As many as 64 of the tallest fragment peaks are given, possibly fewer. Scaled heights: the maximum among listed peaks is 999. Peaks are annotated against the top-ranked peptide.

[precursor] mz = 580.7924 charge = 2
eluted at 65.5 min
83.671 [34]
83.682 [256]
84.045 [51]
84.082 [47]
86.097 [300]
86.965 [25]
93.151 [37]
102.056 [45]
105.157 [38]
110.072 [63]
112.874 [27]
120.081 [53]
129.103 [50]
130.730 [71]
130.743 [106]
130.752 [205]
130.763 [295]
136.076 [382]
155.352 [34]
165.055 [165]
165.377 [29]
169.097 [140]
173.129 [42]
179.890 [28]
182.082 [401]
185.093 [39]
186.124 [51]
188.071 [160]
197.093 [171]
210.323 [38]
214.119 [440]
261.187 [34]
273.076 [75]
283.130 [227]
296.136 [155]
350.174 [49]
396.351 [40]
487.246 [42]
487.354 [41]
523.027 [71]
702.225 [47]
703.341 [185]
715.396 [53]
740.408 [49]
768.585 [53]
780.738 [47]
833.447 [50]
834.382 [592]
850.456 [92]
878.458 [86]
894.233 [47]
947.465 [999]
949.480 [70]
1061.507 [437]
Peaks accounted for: [(182.082, "y1 +Y"), (283.130, "y2 +T"), (703.341, "y5 +RTY"), (834.382, "y6 +M"), (947.465, "y7 +I"), (1061.507, "y8 +N"), (214.119, "b2 +VN"), (715.396, "b6"), (878.458, "b7 +Y"), (197.093, "b2-NH3"), (186.124, "a2"), (86.097, "imm L/I"), (136.076, "imm Y")]
Putative peptide: VNIMRTYTY, very high, 99%
Protein: Catenin beta-1 (CTNNB1, P35222)

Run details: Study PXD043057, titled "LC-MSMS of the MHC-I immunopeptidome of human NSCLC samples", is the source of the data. In terms of species, the sample is from Homo sapiens. Conditions of this sample: material: lung tumor tissue; clinical group: non-small cell lung carcinoma; extract: MHC class I immunoprecipitation (W6/32), eluted peptides. Sample preparation did not include digestion with a protease. Spectrometer: orbitrap.